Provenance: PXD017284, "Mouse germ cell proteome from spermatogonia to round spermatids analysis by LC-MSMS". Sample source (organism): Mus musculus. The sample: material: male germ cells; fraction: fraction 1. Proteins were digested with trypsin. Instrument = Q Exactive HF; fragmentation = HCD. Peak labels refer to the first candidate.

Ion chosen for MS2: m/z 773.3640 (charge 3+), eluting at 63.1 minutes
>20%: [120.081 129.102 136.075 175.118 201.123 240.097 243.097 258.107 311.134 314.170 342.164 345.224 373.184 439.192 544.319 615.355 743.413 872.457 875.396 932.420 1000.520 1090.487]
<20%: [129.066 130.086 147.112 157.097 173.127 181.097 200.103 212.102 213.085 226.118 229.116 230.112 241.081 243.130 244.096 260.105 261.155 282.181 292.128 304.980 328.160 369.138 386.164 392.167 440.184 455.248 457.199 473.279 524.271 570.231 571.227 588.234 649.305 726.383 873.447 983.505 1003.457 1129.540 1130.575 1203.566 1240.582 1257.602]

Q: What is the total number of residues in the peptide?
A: Its length is 20 residues.

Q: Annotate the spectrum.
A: 175.118 [y1] | 230.112 [a2] | 240.097 [b2-H2O] | 241.081 [b2-NH3] | 258.107 [b2] | 311.134 [b3-H2O] | 328.160 [internal QAQ] | 345.224 [y3] | 386.164 [internal QEQ] | 439.192 [b4-H2O] | 440.184 [b4-NH3] | 457.199 [b4] | 473.279 [y4] | 544.319 [y5] | 570.231 [b5-H2O] | 588.234 [b5] | 615.355 [y6] | 726.383 [y7-NH3] | 743.413 [y7] | 872.457 [y8] | 1000.520 [y9] | 1129.540 [y10] | 1240.582 [y11-NH3] | 1257.602 [y11]

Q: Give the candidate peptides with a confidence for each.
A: EQAQMLQTMQEQEQAAQGLR
ID confidence: 0.99
Runners-up: -

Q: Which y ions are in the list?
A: y1, y3, y4, y5, y6, y7, y8, y9, y10 and y11.

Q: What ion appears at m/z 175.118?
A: The peak at m/z 175.118 belongs to y1, i.e. the last residue (R), charge 1+.

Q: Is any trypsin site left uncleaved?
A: Missed cleavages: none.